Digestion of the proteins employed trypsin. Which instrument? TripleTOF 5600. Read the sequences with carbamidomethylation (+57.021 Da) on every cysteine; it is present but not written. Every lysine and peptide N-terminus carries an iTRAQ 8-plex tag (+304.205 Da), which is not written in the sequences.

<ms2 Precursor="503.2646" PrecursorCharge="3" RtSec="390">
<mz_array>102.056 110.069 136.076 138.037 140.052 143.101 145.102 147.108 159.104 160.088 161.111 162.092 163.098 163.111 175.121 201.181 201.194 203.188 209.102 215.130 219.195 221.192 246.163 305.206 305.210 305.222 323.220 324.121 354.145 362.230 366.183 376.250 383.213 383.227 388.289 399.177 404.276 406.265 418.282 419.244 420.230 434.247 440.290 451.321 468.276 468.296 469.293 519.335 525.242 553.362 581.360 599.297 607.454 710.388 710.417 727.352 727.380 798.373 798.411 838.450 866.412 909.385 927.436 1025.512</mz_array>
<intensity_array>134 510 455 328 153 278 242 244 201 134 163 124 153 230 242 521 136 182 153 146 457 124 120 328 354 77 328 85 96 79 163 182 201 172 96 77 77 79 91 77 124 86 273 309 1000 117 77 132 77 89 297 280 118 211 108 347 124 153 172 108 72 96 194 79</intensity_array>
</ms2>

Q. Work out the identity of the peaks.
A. Imm-E at 102.06, Imm-H at 110.07, Imm-Y at 136.08, y1 at 175.12, y3-NH3 at 366.18, y3 at 383.21, a1 at 440.29, b1 at 468.28, a2 at 553.36, b2 at 581.36, y5 at 599.30, y7 at 727.35, y8 at 798.37, b5 at 838.45, y9 at 927.44

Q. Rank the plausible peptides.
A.
#1 YIEAGASEHAR 99%

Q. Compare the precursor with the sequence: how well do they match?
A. Theory gives m/z 503.2651; the error is then -0.9 ppm.

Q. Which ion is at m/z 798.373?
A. That peak, m/z 798.373, is y8: the last 8 residues (AGASEHAR), charge 1+.